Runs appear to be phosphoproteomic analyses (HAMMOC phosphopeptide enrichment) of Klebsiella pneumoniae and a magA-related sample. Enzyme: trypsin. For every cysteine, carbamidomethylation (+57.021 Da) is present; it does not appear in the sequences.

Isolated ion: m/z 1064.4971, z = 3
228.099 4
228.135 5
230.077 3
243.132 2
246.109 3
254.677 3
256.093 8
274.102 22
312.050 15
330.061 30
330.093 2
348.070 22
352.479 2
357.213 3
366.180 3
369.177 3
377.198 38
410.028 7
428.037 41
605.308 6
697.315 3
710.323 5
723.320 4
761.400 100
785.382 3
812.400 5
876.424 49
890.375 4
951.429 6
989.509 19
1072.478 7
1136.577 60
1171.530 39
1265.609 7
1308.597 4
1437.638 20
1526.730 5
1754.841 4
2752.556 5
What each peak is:
377.198: y3+ +AMR
605.308: y5+ +ID
761.400: y7+ +GV
876.424: y8+ +D
989.509: y9+ +I
1136.577: y10+ +F
1265.609: y11+ +E
1526.730: y13+ +NF
1754.841: y15+ +ID
274.102: b3+ +DGT
1072.478: b10+
1171.530: b11+ +V
1308.597: b12+ +H
1437.638: b13+ +E
256.093: b3-H2O+
369.177: b4-H2O+
697.315: b7-H2O+
710.323: b13-H2O++
246.109: a3+
228.135: internal IN
230.077: internal DN
243.132: internal EI
366.180: internal VHE
Leading candidate: DGTINVDHGYVHEIDNFEFIDGVIDAMR (confidence 0.90)
PTMs: none
Chemical formula: C140H207N37O47S
Calculated monoisotopic mass: 3190.4666 Da
Precursor mass error: +0.9 ppm
Intensity explained: 73%
Order taken from the database: D1-T3, I4-Y10, I14-D15, N16-F17, G22-V23, I24-D25, A26-R28